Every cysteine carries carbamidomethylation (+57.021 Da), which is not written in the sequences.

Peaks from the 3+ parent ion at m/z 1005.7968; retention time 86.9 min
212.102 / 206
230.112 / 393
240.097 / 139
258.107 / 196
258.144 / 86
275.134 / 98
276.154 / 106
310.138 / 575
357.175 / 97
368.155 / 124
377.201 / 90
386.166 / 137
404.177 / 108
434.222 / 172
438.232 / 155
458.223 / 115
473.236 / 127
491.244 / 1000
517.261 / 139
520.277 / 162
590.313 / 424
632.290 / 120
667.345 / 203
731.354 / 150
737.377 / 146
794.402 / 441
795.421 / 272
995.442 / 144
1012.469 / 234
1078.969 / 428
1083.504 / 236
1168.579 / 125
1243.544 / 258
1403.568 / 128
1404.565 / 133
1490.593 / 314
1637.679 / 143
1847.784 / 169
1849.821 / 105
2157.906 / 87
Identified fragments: y2 +EK at 276.15; y3 +T at 377.20; y4 +G at 434.22; y5 +G at 491.24; y6 +V at 590.31; y7 +F at 737.38; y8 +G at 794.40; y9 +W(diox) at 1012.47; y10 +A at 1083.50; y11 +C at 1243.54; y12 +C at 1403.57; y13 +S at 1490.59; y14 +F at 1637.68; y16 +PL at 1847.78; y19^2+ +PPD at 1078.97; b4 at 404.18; b5 +L at 517.26; b6 +D at 632.29; b7 +V at 731.35; b11 at 1168.58; y2-18 at 258.14; y5-18 at 473.24; y9-17 at 995.44; b3-18 at 258.11; b4-18 at 386.17; int. TQ-18 at 212.10; int. TQ at 230.11; int. PPD at 310.14; int. QLD at 357.18; int. KPPD at 438.23; int. TQLD at 458.22; int. PPDPL at 520.28; int. PPDPLF at 667.35; y12 isotope at 1404.57
Match: SSTQLDVKPPDPLFSCCAW(diox)GFVGGTEK (good)
Error: -3.5 ppm | Matched intensity: 90% | From protein: Uncharacterized protein (NITMOv2_4476, A0A0K2GIT2) | Protein positions: 90-116 | Organism: Nitrospira moscoviensis | Neutral mass: 3014.369 Da | Residues whose order the peaks leave open: S1-Q4, P9-D11, P12-L13, E26-K27

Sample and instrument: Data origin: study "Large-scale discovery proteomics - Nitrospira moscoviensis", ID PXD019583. Sample organism: Nitrospira moscoviensis. Recorded for this sample: run type: fraction series; strain: M-1; genome: NZ_CP011801.1; material: cells; medium: NOB mineral salts medium with nitrite; setting: membrane bioreactor, steady state; extract: soluble protein fraction, high pH reversed-phase fractionated; fraction: high pH fraction 7. Proteolysis was carried out with trypsin. Mass spectrometer: Q Exactive.